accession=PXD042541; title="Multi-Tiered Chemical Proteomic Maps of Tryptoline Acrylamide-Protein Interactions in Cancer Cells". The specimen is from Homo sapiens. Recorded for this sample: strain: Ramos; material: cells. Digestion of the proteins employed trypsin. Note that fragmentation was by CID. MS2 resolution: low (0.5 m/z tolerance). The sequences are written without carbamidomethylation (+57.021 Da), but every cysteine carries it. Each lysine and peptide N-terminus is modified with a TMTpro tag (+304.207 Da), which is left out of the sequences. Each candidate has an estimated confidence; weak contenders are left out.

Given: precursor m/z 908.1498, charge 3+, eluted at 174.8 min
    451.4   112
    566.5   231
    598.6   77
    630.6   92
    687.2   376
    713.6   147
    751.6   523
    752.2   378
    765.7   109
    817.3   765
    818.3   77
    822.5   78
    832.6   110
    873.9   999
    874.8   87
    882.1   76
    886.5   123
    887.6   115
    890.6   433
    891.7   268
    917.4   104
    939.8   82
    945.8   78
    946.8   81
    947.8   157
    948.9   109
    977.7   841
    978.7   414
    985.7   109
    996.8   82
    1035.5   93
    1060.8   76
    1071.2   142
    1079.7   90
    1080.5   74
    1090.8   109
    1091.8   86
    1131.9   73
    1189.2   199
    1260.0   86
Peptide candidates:
1) ELADVLDAQIEMLSPFEAVATR (very likely)
PTMs: only the fixed ones
Elemental formula: C114[13C]7H197N27[15N]2O39S
Theoretical neutral mass: 2721.4220 Da
Backbone bonds with an ion: 10 of 21
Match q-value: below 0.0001
Neutral mass: 2721.428 Da
Interpreted peaks:
ion	m/z
y(8)+	890.6
y(9)+	977.7
y(10)+	1090.8
b(5)+	832.6
b(6)+	945.8
b(7)+	1060.8
b(8)+	1131.9
b(8)++	566.5
b(9)+	1260.0
b(9)++	630.6
b(10)++	687.2
b(11)++	751.6
b(12)++	817.3
b(13)++	873.9
b(14)++	917.4
y(20)-H2O++	1079.7
y(8)+ isotope	891.7
y(9)+ isotope	978.7
y(10)+ isotope	1091.8